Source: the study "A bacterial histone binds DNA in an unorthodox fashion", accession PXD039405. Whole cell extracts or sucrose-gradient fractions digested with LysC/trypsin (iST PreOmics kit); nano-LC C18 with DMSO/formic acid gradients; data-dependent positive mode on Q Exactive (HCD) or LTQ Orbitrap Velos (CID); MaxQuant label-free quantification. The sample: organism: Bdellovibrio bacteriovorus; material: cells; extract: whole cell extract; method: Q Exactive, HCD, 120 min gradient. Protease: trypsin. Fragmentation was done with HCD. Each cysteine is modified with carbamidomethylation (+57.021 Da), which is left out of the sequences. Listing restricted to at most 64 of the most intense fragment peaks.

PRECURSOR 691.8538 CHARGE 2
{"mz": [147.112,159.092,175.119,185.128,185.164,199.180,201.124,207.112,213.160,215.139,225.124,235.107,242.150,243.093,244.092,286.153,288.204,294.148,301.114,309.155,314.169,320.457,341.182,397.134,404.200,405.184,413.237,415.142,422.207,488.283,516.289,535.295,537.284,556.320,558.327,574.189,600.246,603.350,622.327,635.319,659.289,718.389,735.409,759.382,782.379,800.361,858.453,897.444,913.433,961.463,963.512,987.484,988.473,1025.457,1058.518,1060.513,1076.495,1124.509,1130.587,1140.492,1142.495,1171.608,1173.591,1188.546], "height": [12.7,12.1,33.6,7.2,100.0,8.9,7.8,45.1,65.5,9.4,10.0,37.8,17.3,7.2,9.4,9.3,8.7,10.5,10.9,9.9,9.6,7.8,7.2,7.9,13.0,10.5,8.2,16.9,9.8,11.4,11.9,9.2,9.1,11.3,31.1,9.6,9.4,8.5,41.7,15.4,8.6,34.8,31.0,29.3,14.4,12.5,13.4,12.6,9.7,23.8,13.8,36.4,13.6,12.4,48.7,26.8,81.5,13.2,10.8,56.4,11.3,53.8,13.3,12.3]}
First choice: YAGQDLISLQM[Oxidation]K [very strong]
Mods: oxidation on M11
Monoisotopic mass: 1381.6912 Da
Precursor error: +1.4 ppm
Bond coverage: 8 of 11
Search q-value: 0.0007
Species: Bdellovibrio bacteriovorus
Residues whose order the peaks leave open: Y1-A2, G3-Q4, D5-L6
Annotation: 147.112 (y1), 207.112 (a2), 235.107 (b2), 294.148 (y2), 301.114 (internal GQD), 405.184 (y3-NH3), 422.207 (y3), 535.295 (y4), 537.284 (y9-H2O^2+), 558.327 (y5-CH4SO), 622.327 (y5), 718.389 (y6-NH3), 735.409 (y6), 963.512 (y8), 1130.587 (y10-H2O)